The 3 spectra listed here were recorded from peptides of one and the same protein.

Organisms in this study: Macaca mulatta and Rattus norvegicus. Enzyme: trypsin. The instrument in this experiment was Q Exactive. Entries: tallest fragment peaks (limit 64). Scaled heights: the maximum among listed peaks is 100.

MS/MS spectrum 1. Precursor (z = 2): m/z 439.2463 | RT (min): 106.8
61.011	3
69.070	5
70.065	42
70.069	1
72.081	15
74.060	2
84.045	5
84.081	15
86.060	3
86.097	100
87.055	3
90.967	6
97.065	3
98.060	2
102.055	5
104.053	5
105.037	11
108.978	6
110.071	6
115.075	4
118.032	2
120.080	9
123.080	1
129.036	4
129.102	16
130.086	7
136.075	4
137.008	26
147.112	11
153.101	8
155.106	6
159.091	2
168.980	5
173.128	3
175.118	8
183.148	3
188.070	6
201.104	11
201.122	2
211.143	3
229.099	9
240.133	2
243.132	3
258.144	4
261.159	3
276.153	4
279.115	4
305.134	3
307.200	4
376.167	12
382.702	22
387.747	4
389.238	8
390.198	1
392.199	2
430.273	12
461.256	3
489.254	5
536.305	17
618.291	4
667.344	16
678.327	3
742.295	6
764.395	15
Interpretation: IPMFLEK - 0.99
Ions assigned: 86.097 -> Imm-L/I, 70.065 -> Imm-P, 382.702 -> y6++, 536.305 -> y4, 129.102 -> y1-H2O, 667.344 -> y5, 764.395 -> y6, 84.081 -> Imm-K-NH3, 376.167 -> int PMF, 201.104 -> int PM-CO, 147.112 -> y1, 229.099 -> int PM, 120.080 -> Imm-F, 389.238 -> y3, 130.086 -> y1-NH3, 489.254 -> b4, 104.053 -> Imm-M, 84.045 -> Imm-E-H2O, 102.055 -> Imm-E, 276.153 -> y2, 279.115 -> int MF, 258.144 -> y2-H2O, 618.291 -> int PMFLE, 183.148 -> a2, 211.143 -> b2, 243.132 -> int LE, 261.159 -> int FL, 461.256 -> a4, 392.199 -> int MFL, 390.198 -> int FLE

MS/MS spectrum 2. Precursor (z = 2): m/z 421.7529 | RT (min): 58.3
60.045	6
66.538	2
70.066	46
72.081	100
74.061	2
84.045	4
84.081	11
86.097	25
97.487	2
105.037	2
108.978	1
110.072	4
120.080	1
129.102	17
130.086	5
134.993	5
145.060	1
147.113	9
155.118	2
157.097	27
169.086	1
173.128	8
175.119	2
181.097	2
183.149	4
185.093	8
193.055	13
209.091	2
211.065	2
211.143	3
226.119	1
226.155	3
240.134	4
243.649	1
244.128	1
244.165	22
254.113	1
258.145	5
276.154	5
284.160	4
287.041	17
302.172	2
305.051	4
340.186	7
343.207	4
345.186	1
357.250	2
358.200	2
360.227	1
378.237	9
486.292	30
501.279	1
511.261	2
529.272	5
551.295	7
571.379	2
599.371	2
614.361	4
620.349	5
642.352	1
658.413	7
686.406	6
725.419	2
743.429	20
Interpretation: VGSLPLEK - 0.99
Ions assigned: 72.081 -> Imm-V, 70.066 -> Imm-P, 486.292 -> y4, 157.097 -> b2, 86.097 -> Imm-L/I, 743.429 -> y7, 129.102 -> a2, 84.081 -> Imm-K-NH3, 147.113 -> y1, 340.186 -> int PLE, 686.406 -> y6, 60.045 -> Imm-S, 258.145 -> y2-H2O, 276.154 -> y2, 130.086 -> y1-NH3, 84.045 -> Imm-E-H2O, 183.149 -> int LP-CO, 211.143 -> int LP, 725.419 -> y7-H2O, 599.371 -> y5, 243.649 -> y4++, 226.119 -> b3-H2O, 145.060 -> int GS, 244.128 -> b3

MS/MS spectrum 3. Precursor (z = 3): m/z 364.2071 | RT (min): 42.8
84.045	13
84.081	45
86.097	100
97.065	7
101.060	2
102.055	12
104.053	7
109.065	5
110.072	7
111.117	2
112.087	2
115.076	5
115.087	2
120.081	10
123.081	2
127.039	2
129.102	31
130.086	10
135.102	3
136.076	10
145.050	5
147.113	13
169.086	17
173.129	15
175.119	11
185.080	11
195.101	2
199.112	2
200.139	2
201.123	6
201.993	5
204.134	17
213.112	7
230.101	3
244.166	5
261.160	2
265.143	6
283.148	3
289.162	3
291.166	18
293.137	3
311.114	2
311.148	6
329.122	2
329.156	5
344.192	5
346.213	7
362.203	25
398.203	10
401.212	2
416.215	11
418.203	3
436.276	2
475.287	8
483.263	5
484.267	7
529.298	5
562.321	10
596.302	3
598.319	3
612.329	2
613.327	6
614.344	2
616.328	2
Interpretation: KAESISLASGK - 0.99
Ions assigned: 86.097 -> Imm-L/I, 84.081 -> Imm-K-NH3, 129.102 -> y1-H2O, 362.203 -> y4, 291.166 -> y3, 204.134 -> y2, 173.129 -> int SI-CO, 84.045 -> Imm-E-H2O, 147.113 -> y1, 102.055 -> Imm-E, 416.215 -> b4, 562.321 -> y6, 130.086 -> y1-NH3, 398.203 -> b4-H2O, 475.287 -> y5, 201.123 -> int SI, 344.192 -> y4-H2O, 529.298 -> b5, 598.319 -> b6-H2O, 616.328 -> b6, 200.139 -> b2

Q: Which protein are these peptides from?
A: G protein-regulated inducer of neurite outgrowth 1 (GPRIN1, H9FPJ5, Macaca mulatta).

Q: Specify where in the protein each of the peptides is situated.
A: IPMFLEK (146-152), VGSLPLEK (605-612), KAESISLASGK (676-686).

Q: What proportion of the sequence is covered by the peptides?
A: They cover 26 of 1013 residues (3%).